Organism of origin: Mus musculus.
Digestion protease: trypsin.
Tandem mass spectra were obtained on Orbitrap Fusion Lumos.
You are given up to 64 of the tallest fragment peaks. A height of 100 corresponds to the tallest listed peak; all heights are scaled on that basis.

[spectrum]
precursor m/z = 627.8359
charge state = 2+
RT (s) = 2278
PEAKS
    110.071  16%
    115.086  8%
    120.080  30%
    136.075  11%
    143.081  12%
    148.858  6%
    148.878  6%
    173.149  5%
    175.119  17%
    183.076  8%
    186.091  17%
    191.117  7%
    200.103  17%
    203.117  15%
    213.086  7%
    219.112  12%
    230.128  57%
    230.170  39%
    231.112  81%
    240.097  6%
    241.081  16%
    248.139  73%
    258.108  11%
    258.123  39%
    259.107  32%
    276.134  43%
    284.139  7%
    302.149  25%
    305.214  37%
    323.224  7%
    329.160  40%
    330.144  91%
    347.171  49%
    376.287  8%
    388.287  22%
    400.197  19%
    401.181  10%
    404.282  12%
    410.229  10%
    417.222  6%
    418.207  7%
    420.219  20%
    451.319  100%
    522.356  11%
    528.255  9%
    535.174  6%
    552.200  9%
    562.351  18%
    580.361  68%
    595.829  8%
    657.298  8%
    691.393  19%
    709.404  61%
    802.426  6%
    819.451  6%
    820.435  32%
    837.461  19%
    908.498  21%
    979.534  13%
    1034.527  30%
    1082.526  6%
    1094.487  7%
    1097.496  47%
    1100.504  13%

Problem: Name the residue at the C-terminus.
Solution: K (lysine).

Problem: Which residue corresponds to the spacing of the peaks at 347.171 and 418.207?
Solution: Peak-to-peak difference 71.036; matches alanine (A), residue mass 71.037.

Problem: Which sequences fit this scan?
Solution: QFAAQEEK(+304.21)
Est. probability: 0.99

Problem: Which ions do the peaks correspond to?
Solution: 451.319: y1, 580.361: y2, 709.404: y3, 837.461: y4, 908.498: y5, 979.534: y6, 276.134: b2, 347.171: b3, 418.207: b4, 562.351: y2-H2O, 691.393: y3-H2O, 819.451: y4-H2O, 820.435: y4-NH3, 410.229: y4-H2O(2+), 258.123: b2-H2O, 259.107: b2-NH3, 329.160: b3-H2O, 330.144: b3-NH3, 400.197: b4-H2O, 401.181: b4-NH3, 528.255: b5-H2O, 657.298: b6-H2O, 248.139: a2, 115.086: AA-CO internal, 143.081: AA internal, 191.117: FA-CO internal, 200.103: AQ internal, 219.112: FA internal, 240.097: QE-H2O internal, 258.108: QE internal, 120.080: Imm-F, 305.214: whole tag

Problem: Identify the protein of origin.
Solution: STE20-like serine/threonine-protein kinase (Slk, O54988), residues 1105 to 1112.

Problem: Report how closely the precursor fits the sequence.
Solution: Calculated m/z 627.8361 implies an error of -0.3 ppm.

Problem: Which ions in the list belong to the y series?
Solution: y1, y2, y3, y4, y5 and y6.

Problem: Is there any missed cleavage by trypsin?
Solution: No, none.